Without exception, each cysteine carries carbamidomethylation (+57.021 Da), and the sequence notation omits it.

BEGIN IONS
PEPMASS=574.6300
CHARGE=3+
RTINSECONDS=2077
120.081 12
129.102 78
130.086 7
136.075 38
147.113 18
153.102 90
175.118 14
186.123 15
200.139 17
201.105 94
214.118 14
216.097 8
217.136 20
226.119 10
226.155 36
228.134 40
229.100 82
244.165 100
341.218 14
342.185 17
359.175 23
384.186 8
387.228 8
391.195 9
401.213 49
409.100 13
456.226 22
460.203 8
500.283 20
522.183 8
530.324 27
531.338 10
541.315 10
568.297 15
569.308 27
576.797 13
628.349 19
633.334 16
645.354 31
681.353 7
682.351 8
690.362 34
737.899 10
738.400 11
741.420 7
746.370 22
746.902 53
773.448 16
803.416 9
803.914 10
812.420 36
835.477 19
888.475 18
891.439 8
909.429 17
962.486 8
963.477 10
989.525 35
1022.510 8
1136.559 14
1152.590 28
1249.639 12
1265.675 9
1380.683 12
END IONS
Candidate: PMINLYTDKDTGKPK with an M+1 precursor (fairly high)
Modifications: none
Molecular formula: C76H125N19O24S
Explained intensity: 70%
Bond coverage: 12 of 14
Source protein: TATA-binding protein-associated factor 2N (TAF15, Q92804)
Position in protein: 269-283
Protein's organism: Homo sapiens
Order taken from the database: T11-K13
Assigned peaks:
129.102	y1-H2O
130.086	y1-NH3
136.075	imm. Y
147.113	y1
186.123	int(GK)
200.139	int(IN-CO)
201.105	a2
226.155	y2-H2O
228.134	int(IN)
229.100	b2
244.165	y2
341.218	int(INL)
342.185	b3
359.175	int(MIN)
387.228	y7(2+)
391.195	int(NLY)
456.226	b4
460.203	int(TDKD)
530.324	y5
541.315	a5
568.297	parent-H2O(3+)
569.308	b5
576.797	y10(2+)
633.334	y11(2+)
645.354	y6
681.353	y12-H2O(2+)
690.362	y12(2+)
737.899	y13-H2O(2+)
738.400	y13-H2O(2+) isotope
746.902	y13(2+)
773.448	y7
803.416	y14-H2O(2+)
803.914	y14-NH3(2+)
812.420	y14(2+)
888.475	y8
989.525	y9
1152.590	y10
1265.675	y11

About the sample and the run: The sample was taken from Homo sapiens. Digested with trypsin. Spectra were acquired by HCD fragmentation.